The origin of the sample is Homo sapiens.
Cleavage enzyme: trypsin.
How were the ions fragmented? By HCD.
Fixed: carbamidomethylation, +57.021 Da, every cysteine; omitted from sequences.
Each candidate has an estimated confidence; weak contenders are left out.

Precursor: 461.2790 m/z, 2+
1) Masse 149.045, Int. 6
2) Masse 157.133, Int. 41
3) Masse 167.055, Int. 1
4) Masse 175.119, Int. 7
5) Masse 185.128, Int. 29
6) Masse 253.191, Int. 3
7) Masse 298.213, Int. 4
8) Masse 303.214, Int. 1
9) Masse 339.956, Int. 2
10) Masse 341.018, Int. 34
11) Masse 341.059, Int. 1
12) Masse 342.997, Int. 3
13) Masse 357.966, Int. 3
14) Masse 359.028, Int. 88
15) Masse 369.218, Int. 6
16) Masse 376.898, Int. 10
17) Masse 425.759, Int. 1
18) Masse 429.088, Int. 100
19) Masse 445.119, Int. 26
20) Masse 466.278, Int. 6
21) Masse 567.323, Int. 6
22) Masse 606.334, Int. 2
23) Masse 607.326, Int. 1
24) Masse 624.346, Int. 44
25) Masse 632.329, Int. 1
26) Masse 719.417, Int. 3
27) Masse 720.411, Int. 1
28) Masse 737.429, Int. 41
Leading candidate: ALLGTYKR (99%)
Modifications: none | Error: -1.0 ppm | Backbone bonds with an ion: 7 of 7 | Protein: Lipopolysaccharide-induced tumor necrosis factor-alpha factor (LITAF, Q99732) | Precursor neutral mass: 920.543 Da
Fragment assignments:
175.119 y1
303.214 y2
466.278 y3
567.323 y4
624.346 y5
737.429 y6
369.218 y6++
425.759 y7++
185.128 b2
298.213 b3
606.334 y5-H2O
607.326 y5-NH3
719.417 y6-H2O
720.411 y6-NH3
157.133 a2